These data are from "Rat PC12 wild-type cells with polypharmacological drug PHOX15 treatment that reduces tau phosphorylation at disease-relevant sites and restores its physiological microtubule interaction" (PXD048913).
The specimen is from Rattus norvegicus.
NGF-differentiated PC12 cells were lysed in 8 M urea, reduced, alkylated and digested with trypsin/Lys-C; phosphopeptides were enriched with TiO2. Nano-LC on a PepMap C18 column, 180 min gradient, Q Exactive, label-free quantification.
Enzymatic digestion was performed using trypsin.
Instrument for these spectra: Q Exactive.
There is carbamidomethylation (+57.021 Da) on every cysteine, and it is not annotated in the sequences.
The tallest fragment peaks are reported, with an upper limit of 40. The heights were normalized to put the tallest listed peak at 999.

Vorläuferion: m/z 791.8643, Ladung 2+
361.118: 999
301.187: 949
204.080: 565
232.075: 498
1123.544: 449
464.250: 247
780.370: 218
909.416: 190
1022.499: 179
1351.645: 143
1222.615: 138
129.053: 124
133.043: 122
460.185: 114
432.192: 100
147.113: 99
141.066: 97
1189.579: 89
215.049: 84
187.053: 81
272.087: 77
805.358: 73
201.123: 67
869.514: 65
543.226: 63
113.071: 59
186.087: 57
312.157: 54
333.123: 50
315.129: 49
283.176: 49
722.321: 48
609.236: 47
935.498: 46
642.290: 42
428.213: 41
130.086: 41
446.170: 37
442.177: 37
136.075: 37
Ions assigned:
147.11  y1
301.19  y3
464.25  y4
780.37  y7
909.42  y8
1022.50  y9
1123.54  y10
1222.62  y11
1351.65  y12
232.08  b2
361.12  b3
460.19  b4
130.09  y1-NH3
283.18  y3-H2O
442.18  b4-H2O
543.23  b5-H2O
133.04  a1
204.08  a2
333.12  a3
432.19  a4
186.09  internal-GQ
201.12  internal-VT
315.13  internal-EGQ
428.21  internal-LEGQ
446.17  internal-EGQM
136.08  imm. Y
Top hit: CAEVTLEGQMYPGK, probability 0.99
Formula: C67H107N17O23S2
Share of listed intensity explained: 85%
Backbone bonds with an ion: 9 of 13
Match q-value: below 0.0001
Neutral mass: 1581.714 Da
Residues whose order the peaks leave open: C1-A2, G8-M10, P12-G13